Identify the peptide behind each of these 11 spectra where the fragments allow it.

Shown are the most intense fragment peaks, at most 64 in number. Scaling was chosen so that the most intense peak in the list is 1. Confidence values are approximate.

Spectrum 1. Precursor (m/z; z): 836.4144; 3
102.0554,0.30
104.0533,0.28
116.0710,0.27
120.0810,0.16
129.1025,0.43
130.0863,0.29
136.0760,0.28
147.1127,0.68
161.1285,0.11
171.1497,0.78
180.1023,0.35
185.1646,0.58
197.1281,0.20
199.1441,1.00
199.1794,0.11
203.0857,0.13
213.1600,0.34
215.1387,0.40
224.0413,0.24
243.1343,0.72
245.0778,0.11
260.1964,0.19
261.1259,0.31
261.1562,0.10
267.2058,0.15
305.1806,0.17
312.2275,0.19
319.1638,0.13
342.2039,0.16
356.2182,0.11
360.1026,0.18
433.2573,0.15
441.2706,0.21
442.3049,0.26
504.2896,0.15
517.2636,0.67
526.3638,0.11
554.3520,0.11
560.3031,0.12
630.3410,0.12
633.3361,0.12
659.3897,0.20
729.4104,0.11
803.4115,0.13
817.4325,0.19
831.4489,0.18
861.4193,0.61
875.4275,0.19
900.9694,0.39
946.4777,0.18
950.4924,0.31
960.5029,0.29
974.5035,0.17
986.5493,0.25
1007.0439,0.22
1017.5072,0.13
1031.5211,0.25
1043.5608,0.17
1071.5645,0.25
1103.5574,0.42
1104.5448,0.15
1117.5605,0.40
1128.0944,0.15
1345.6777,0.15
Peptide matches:
#1 RYLAENNIEIEMAEGDE(me)E(me)LLK	possible
#2 RYLAENNIEIEMAE(me)GDE(me)ELLK	unlikely
#3 RYLAENNIEIEMAE(me)GDEE(me)LLK	unlikely
#4 RYLAENNIE(me)IEMAE(me)GDEELLK	unlikely
The site of the modification is ambiguous.
Explained peaks (best match): y1 (147.1127) | y2 (260.1964) | y5 (659.3897) | y7 (831.4489) | y8 (960.5029) | y9 (1031.5211) | b3 (433.2573) | b4 (504.2896) | b5 (633.3361) | b7 (861.4193) | b8 (974.5035) | b9 (1103.5574) | b11 (1345.6777) | y1-H2O (129.1025) | y1-NH3 (130.0863) | internal IEI (356.2182) | immonium E (102.0554) | immonium M (104.0533) | immonium Y (136.0760)

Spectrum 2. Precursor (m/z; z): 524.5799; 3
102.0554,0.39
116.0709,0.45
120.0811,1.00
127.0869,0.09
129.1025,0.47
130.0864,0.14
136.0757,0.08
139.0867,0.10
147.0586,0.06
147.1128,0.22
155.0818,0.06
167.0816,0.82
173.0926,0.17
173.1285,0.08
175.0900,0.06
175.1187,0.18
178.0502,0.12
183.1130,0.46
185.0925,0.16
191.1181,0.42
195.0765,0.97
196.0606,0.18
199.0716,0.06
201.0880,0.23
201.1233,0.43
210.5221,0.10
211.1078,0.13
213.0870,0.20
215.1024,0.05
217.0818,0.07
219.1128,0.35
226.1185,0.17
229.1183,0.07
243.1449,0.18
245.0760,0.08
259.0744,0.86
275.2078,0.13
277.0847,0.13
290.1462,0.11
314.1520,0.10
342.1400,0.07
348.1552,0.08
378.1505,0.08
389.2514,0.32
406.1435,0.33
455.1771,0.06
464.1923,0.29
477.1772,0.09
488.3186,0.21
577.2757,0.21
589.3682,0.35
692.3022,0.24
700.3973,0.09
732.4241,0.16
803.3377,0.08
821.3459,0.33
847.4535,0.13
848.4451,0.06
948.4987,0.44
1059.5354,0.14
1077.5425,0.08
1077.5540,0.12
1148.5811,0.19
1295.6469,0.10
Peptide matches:
#1 EM(ox)FAETDE(me)TVNKK	likely
#2 EM(ox)FAETD(me)ETVNKK	unlikely
The site of the modification is ambiguous.
Source protein: Triosephosphate isomerase (tpiA, P27876)
Explained peaks (best match): y1 (147.1128) | y2 (275.2078) | y3 (389.2514) | y4 (488.3186) | y5 (589.3682) | y6 (732.4241) | y7 (847.4535) | y8 (948.4987) | y9 (1077.5425) | y10 (1148.5811) | y11 (1295.6469) | b2 (277.0847) | y1-H2O (129.1025) | y1-NH3 (130.0864) | y9-H2O (1059.5354) | b2-CH4SO (213.0870) | b2-H2O (259.0744) | b3-H2O (406.1435) | b4-H2O (477.1772) | a1 (102.0554) | internal FAE (348.1552) | immonium F (120.0811)

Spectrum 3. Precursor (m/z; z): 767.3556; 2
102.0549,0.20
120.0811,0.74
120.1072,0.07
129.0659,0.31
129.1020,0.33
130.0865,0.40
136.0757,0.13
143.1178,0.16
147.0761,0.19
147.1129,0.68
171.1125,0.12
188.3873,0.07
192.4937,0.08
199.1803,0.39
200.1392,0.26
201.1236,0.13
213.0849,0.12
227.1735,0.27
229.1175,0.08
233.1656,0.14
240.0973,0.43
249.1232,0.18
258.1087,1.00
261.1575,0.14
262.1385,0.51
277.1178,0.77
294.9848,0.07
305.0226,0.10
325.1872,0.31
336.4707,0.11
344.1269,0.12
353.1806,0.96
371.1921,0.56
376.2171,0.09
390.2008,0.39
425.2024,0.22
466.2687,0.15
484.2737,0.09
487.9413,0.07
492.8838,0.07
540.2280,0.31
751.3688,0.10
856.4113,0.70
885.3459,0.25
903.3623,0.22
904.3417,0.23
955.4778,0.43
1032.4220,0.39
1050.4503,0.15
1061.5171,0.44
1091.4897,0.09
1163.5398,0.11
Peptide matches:
#1 EQLIFPEIDYDK + an aluminium ion in place of three protons (+23.958 Da) (site open)	probable
Source protein: Large ribosomal subunit protein uL5 (rplE, P12877)
Explained peaks: y1 (147.1129) | y2 (262.1385) | y3 (425.2024) | y4 (540.2280) | y7 (903.3623) | y8 (1050.4503) | y9 (1163.5398) | b2 (258.1087) | b3 (371.1921) | b4 (484.2737) | y1-H2O (129.1020) | y1-NH3 (130.0865) | y7-H2O (885.3459) | y8-H2O (1032.4220) | b2-H2O (240.0973) | b3-H2O (353.1806) | b4-H2O (466.2687) | b9-H2O (1091.4897) | a1 (102.0549) | internal LI-CO (199.1803) | internal ID-CO (201.1236) | internal LI (227.1735) | internal ID (229.1175) | internal IF-CO (233.1656) | internal IF (261.1575) | immonium F (120.0811) | immonium Y (136.0757)

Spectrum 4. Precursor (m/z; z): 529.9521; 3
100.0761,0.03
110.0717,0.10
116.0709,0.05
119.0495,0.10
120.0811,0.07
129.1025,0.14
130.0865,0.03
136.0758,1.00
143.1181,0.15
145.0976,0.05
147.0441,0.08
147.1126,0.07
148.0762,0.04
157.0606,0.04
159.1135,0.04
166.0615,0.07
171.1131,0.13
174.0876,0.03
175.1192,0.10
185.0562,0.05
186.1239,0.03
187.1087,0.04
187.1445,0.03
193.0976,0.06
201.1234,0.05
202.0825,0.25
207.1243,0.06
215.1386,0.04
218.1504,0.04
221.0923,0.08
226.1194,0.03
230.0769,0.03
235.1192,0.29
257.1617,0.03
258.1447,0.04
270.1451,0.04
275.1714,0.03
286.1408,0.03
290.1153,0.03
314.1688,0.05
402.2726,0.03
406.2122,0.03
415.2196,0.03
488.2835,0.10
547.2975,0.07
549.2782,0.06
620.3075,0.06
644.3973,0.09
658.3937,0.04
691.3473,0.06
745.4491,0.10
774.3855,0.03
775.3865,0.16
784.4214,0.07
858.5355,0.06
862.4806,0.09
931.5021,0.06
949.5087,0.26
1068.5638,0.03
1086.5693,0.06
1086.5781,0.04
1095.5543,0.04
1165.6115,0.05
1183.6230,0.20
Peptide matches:
#1 ATGKPLSELAAE(me)MQK	possible
Explained peaks: y1 (147.1126) | y2 (275.1714) | y3 (406.2122) | y5 (620.3075) | y6 (691.3473) | b8 (784.4214) | y1-H2O (129.1025) | y1-NH3 (130.0865) | y2-H2O (257.1617) | y2-NH3 (258.1447) | b12-NH3 (1165.6115) | a2 (145.0976)

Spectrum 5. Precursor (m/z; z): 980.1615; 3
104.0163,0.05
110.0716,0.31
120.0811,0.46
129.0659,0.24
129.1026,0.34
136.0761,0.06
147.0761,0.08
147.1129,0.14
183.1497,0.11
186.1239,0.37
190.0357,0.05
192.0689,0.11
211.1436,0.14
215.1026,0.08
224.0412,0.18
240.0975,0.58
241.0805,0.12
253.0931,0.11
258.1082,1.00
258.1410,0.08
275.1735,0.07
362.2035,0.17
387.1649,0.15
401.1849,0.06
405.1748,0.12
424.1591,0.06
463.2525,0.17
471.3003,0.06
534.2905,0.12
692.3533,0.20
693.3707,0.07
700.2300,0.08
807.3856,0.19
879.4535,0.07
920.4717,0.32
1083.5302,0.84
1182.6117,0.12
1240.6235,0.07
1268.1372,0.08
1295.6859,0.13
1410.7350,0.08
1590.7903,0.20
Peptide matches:
#1 EQFPILHQQVNGHDLVYLDSAATSQK	confident
Elemental formula: C130H200N36O42
Source protein: Cysteine desulfurase SufS (sufS, O32164)
Explained peaks: y1 (147.1129) | y2 (275.1735) | y3 (362.2035) | y4 (463.2525) | y5 (534.2905) | y7 (692.3533) | y8 (807.3856) | y9 (920.4717) | y10 (1083.5302) | y11 (1182.6117) | y12 (1295.6859) | y13 (1410.7350) | b2 (258.1082) | b3 (405.1748) | y1-H2O (129.1026) | y2-NH3 (258.1410) | b2-H2O (240.0975) | b2-NH3 (241.0805) | b3-H2O (387.1649) | internal PI-CO (183.1497) | internal PI (211.1436) | internal HD (253.0931) | internal NGHD (424.1591) | internal FPIL (471.3003) | immonium H (110.0716) | immonium F (120.0811) | immonium Y (136.0761)

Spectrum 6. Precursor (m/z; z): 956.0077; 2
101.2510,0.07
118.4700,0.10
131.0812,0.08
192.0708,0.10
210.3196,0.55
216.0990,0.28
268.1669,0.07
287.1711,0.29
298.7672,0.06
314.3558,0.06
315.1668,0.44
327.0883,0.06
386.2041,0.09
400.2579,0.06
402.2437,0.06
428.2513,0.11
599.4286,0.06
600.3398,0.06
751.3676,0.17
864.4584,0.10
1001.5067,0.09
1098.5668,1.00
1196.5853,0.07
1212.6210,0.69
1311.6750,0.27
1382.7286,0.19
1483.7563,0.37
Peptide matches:
#1 SAGVITAVNPHLGYE(me)AAAR	possible
#2 SAGVITAVNPHLGYEAAAR(me)	unlikely
The site of the modification is ambiguous.
Source protein: Aspartate ammonia-lyase (ansB, P26899)
Explained peaks (best match): y7 (751.3676) | y8 (864.4584) | y9 (1001.5067) | y10 (1098.5668) | y11 (1212.6210) | y12 (1311.6750) | y13 (1382.7286) | y14 (1483.7563) | b3 (216.0990) | b4 (315.1668) | b5 (428.2513) | b7 (600.3398) | a2 (131.0812) | a4 (287.1711) | a5 (400.2579) | internal TAVN (386.2041)

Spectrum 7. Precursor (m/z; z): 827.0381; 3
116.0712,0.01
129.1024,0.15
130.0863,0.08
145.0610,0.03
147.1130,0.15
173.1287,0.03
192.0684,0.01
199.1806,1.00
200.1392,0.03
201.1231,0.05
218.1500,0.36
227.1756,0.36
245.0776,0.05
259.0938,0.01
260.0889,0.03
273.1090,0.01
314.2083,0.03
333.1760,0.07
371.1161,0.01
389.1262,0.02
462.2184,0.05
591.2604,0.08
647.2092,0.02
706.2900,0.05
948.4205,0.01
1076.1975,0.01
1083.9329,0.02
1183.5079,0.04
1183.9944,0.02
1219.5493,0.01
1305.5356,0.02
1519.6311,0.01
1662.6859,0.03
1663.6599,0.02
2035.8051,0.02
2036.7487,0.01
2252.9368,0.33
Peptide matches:
#1 ILSGDEE(me)EIEMRDLEDEEDAK	unlikely
#2 ILSGDE(me)EEIEMRDLEDEEDAK	unlikely
#3 ILSGDEEE(me)IEMRDLEDEEDAK	unlikely
#4 ILSGDEEEIE(me)MRDLEDEEDAK	unlikely
The site of the modification is ambiguous.
Explained peaks (best match): y1 (147.1130) | y2 (218.1500) | y3 (333.1760) | y4 (462.2184) | y5 (591.2604) | y6 (706.2900) | y8 (948.4205) | y10 (1219.5493) | y19 (2252.9368) | y20^2+ (1183.5079) | b2 (227.1756) | b3 (314.2083) | y1-H2O (129.1024) | y1-NH3 (130.0863) | y2-H2O (200.1392) | y2-NH3 (201.1231) | a2 (199.1806) | internal SG (145.0610) | internal DE (245.0776) | internal EE (259.0938) | internal SGD (260.0889) | internal EE(me) (273.1090)

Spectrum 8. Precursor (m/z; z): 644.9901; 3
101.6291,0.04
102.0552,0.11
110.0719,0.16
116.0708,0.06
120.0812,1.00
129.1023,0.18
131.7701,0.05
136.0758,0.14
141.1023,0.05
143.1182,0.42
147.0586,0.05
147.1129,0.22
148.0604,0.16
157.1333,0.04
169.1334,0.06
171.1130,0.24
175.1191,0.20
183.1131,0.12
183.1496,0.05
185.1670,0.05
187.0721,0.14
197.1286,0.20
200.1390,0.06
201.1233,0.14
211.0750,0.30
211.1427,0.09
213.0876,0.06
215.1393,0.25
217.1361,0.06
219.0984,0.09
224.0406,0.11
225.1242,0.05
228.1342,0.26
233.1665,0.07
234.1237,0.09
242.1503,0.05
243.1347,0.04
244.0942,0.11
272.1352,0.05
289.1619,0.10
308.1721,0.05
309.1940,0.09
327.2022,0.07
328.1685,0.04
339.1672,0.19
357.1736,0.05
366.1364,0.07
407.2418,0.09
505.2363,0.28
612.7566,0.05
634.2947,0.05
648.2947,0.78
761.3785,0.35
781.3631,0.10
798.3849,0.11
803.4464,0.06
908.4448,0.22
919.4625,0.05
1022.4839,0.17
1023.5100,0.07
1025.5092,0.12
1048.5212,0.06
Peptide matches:
#1 QITHGNFINFLE(me)SENR	probable
Elemental formula: C85H129N25O27
Source protein: Oligopeptidase PepF (pepF, O31605)
Explained peaks: y1 (175.1191) | y2 (289.1619) | y4 (505.2363) | y5 (648.2947) | y6 (761.3785) | y7 (908.4448) | y8 (1022.4839) | b2 (242.1503) | b7 (798.3849) | b9 (1025.5092) | y2-NH3 (272.1352) | b2-NH3 (225.1242) | b6-NH3 (634.2947) | b7-NH3 (781.3631) | internal IT-H2O (197.1286) | internal IN-CO (200.1390) | internal IT (215.1393) | internal IN (228.1342) | internal EN (244.0942) | immonium E (102.0552) | immonium H (110.0719) | immonium F (120.0812)

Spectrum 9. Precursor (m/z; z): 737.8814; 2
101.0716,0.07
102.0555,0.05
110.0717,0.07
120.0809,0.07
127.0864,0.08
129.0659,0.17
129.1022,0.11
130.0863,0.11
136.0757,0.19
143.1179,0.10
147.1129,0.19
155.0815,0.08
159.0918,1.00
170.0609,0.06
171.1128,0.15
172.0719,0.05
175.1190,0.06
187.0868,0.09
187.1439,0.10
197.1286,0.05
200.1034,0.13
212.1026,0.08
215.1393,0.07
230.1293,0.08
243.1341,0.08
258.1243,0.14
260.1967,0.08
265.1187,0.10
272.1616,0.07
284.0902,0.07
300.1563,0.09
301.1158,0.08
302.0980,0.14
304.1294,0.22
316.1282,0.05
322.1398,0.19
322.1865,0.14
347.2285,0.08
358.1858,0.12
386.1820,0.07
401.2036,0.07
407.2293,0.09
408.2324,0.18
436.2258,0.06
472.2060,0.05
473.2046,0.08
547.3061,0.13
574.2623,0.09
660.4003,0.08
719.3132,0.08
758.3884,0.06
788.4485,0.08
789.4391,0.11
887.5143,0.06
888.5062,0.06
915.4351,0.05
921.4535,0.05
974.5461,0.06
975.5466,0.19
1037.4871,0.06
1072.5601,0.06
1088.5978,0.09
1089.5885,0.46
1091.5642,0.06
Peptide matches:
#1 GAAWNSVQ(deam)IAESLK	probable
#2 GAAWN(deam)SVQIAESLK	unlikely
The site of the modification is ambiguous.
Elemental formula: C65H103N17O22
Source protein: Aspartate-semialdehyde dehydrogenase (asd, Q04797)
Explained peaks (best match): y1 (147.1129) | y2 (260.1967) | y3 (347.2285) | y5 (547.3061) | y6 (660.4003) | y7 (789.4391) | y8 (888.5062) | y9 (975.5466) | y10 (1089.5885) | b2 (129.0659) | b3 (200.1034) | b4 (386.1820) | y1-H2O (129.1022) | y1-NH3 (130.0863) | y10-NH3 (1072.5601) | a2 (101.0716) | a4 (358.1858) | internal Q(deam)I-CO (215.1393) | internal AW-CO (230.1293) | internal Q(deam)I (243.1341) | internal AW (258.1243) | internal IAES (401.2036) | immonium E (102.0555) | immonium W (159.0918)

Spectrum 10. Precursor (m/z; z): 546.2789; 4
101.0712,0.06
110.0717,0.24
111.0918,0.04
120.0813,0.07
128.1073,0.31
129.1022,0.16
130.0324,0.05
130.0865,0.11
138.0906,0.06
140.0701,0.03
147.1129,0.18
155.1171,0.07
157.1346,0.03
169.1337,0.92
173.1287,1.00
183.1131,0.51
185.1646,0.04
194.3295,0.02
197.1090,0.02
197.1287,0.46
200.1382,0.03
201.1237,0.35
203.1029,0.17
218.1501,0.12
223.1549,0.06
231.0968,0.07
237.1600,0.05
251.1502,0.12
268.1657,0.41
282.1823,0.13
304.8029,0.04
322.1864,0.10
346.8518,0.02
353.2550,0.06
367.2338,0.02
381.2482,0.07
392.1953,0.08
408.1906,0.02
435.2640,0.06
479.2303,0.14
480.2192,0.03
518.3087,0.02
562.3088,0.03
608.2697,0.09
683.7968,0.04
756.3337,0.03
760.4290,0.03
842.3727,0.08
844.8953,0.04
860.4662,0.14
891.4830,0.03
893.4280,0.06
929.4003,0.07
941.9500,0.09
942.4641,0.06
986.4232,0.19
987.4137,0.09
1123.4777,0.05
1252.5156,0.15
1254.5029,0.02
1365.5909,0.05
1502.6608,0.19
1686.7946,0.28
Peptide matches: no reliable match

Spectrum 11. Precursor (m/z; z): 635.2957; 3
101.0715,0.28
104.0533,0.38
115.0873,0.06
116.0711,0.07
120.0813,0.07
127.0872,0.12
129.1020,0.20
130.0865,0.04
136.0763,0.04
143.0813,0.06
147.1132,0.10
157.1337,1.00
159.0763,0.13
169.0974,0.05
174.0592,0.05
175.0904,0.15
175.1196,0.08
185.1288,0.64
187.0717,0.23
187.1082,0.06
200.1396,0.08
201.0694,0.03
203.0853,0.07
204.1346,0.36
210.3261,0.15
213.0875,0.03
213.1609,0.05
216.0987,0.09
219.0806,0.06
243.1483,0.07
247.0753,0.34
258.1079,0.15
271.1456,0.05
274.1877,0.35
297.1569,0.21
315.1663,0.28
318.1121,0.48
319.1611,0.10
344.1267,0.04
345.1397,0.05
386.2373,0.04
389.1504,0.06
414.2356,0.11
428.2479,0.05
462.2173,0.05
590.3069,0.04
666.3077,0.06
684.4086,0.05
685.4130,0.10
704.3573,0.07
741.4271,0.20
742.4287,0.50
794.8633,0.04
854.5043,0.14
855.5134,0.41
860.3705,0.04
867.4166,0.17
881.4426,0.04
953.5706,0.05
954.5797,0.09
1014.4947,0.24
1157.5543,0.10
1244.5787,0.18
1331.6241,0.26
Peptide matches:
#1 LAMDAASSE(me)FYNKE(me)DGK	probable
Elemental formula: C82H126N20O30S
Source protein: Enolase (eno, P37869)
Explained peaks: y1 (147.1132) | y2 (204.1346) | y3 (319.1611) | y4 (462.2173) | y5 (590.3069) | y6 (704.3573) | y7 (867.4166) | y8 (1014.4947) | y9 (1157.5543) | y10 (1244.5787) | y11 (1331.6241) | y11^2+ (666.3077) | y14^2+ (794.8633) | y15^2+ (860.3705) | b2 (185.1288) | y1-H2O (129.1020) | y1-NH3 (130.0865) | y2-NH3 (187.1082) | a2 (157.1337) | internal AA-CO (115.0873) | internal AA (143.0813) | internal AS (159.0763) | internal AM-CO (175.0904) | internal DA (187.0717) | internal AM (203.0853) | internal MD-CO (219.0806) | internal MD (247.0753) | internal DAA (258.1079) | internal AMD (318.1121) | internal DAAS (345.1397) | internal AMDA (389.1504) | immonium M (104.0533) | immonium F (120.0813) | immonium Y (136.0763)

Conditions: The origin of the sample is Bacillus subtilis subsp. subtilis str. 168. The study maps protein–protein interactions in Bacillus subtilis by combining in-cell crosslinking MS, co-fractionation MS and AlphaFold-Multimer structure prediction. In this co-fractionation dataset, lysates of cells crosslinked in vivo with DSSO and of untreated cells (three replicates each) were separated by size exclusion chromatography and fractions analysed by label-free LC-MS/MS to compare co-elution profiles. Digestion protease: trypsin. Instrument of acquisition: Q Exactive.